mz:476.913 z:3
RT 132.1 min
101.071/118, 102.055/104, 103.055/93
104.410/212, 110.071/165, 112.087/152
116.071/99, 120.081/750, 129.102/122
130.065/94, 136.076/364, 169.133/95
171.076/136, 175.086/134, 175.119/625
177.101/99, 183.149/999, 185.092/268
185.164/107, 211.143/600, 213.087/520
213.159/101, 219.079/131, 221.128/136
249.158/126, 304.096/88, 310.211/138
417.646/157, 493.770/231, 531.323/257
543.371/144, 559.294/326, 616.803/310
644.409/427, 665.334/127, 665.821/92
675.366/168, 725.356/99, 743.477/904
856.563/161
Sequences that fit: {"VPDMGAAEDVLRR": "99%"}
Mods: none; Molecular formula: C59H101N19O20S; Bond coverage: 6 of 12; Source protein: Peptidase dimerization domain protein (L490_4424, A0ABR4RMS4); Protein positions: 257-269; Organism: Bordetella bronchiseptica; Residues whose order the peaks leave open: G5-D9, V10-R12
Annotation:
101.071/118 (unknown), 102.055/104 (imm. E), 103.055/93 (unknown)
104.410/212 (unknown), 110.071/165 (unknown), 112.087/152 (imm. R-NH3)
116.071/99 (unknown), 120.081/750 (unknown), 129.102/122 (unknown)
130.065/94 (unknown), 136.076/364 (unknown), 169.133/95 (a2+)
171.076/136 (unknown), 175.086/134 (unknown), 175.119/625 (y1+)
177.101/99 (unknown), 183.149/999 (unknown), 185.092/268 (unknown)
185.164/107 (unknown), 211.143/600 (unknown), 213.087/520 (unknown)
213.159/101 (unknown), 219.079/131 (unknown), 221.128/136 (unknown)
249.158/126 (unknown), 304.096/88 (unknown), 310.211/138 (unknown)
417.646/157 (unknown), 493.770/231 (y9++), 531.323/257 (unknown)
543.371/144 (y4+), 559.294/326 (y10++), 616.803/310 (y11++)
644.409/427 (unknown), 665.334/127 (y12++), 665.821/92 (unknown)
675.366/168 (unknown), 725.356/99 (unknown), 743.477/904 (unknown)
856.563/161 (unknown)

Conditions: Sample organism: Bordetella bronchiseptica. Recorded for this sample: material: cells; medium: Stainer-Scholte medium. The digesting enzyme was trypsin. The data come from Q Exactive.